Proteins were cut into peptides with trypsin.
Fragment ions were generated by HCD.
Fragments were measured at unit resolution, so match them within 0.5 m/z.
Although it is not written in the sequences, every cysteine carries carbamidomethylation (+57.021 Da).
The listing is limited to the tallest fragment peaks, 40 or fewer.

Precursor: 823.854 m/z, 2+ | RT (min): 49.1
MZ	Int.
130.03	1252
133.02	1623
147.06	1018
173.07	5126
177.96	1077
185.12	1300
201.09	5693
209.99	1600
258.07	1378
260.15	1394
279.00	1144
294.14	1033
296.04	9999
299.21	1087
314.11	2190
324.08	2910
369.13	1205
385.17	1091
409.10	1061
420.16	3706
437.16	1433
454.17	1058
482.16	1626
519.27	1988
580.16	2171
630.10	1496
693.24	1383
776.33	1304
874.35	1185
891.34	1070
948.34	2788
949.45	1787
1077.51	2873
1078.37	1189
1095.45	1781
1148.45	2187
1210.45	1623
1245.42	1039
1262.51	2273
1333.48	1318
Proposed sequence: CYIDGSEEIGNDFK
Confidence: very strong
Formula: C70H103N17O27S | Theoretical neutral mass: 1645.6930 Da | Explained intensity: 44% | Backbone bonds with an ion: 7 of 13 | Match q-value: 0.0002
Fragment annotation:
m/z 130.03: y1-NH3
m/z 133.02: a1
m/z 147.06: y1
m/z 294.14: y2
m/z 296.04: a2
m/z 324.08: b2
m/z 409.10: a3 or y3
m/z 420.16: b3-NH3
m/z 437.16: b3
m/z 580.16: y5
m/z 693.24: y6
m/z 1077.51: y10-H2O
m/z 1078.37: y10-H2O 13C
m/z 1095.45: y10
m/z 1210.45: y11